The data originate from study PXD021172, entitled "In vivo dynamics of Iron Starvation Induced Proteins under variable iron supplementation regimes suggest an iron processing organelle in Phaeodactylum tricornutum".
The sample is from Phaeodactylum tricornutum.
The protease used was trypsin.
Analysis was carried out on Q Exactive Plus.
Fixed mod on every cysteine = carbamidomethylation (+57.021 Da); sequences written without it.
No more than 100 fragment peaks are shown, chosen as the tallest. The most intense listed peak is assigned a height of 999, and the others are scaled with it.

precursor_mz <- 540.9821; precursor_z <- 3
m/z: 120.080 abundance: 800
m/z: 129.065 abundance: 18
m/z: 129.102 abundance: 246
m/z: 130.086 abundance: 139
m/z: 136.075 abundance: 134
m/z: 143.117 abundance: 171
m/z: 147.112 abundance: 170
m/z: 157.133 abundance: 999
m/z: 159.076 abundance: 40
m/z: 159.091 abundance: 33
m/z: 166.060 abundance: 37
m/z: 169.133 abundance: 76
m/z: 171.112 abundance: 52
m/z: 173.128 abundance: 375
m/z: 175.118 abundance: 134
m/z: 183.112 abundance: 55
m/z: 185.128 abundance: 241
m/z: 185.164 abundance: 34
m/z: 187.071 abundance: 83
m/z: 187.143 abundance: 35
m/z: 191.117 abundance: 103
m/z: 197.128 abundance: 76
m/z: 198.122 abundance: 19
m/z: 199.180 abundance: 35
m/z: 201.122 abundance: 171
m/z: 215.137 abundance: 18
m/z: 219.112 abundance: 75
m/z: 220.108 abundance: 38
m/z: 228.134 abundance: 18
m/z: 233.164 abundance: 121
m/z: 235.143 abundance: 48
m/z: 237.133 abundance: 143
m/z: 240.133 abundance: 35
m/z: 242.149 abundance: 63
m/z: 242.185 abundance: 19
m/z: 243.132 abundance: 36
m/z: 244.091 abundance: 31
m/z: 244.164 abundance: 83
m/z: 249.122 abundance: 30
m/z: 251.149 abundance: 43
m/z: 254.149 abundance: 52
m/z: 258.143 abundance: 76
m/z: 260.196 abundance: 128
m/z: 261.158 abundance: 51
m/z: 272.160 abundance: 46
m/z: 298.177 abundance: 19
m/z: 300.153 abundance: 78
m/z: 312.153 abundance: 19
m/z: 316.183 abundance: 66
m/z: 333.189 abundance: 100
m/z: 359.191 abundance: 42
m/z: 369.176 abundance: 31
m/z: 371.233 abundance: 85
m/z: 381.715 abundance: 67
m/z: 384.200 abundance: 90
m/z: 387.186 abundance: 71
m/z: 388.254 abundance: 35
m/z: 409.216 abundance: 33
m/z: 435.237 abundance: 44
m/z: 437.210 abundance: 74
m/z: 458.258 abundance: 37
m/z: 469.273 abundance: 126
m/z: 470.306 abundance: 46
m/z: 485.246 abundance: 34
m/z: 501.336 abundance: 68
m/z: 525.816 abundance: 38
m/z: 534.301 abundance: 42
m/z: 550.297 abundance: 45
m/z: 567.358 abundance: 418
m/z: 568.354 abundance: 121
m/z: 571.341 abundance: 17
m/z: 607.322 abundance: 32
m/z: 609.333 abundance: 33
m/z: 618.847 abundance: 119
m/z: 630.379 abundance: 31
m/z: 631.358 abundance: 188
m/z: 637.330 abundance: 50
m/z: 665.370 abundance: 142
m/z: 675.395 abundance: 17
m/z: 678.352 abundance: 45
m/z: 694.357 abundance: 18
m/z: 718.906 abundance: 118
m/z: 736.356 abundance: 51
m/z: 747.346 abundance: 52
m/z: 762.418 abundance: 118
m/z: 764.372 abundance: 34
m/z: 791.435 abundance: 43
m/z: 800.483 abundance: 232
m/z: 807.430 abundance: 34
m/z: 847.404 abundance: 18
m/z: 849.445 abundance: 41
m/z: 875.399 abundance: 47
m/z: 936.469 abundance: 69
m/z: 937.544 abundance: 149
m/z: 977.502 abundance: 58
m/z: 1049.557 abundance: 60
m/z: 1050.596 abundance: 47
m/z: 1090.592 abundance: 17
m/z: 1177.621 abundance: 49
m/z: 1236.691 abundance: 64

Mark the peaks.
147.112  y_1
260.196  y_2
388.254  y_3
501.336  y_4
630.379  y_5
800.483  y_7
937.544  y_8
469.273  y_8++
525.816  y_9++
1236.691  y_11
618.847  y_11++
675.395  y_12++
718.906  y_13++
185.128  b_2
272.160  b_3
129.102  y_1-H2O
130.086  y_1-NH3
242.185  y_2-H2O
254.149  b_3-H2O
157.133  a_2
244.164  a_3
240.133  int(SIG-H2O)
258.143  int(SIG)
300.153  int(IGE)
387.186  int(SIGE)
437.210  int(GELH)

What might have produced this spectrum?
{"AISIGELHGLELQLK": "secure"}

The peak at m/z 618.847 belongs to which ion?
The signal at m/z 618.847 corresponds to y_11++, namely the last 11 residues (GELHGLELQLK), charge 2+.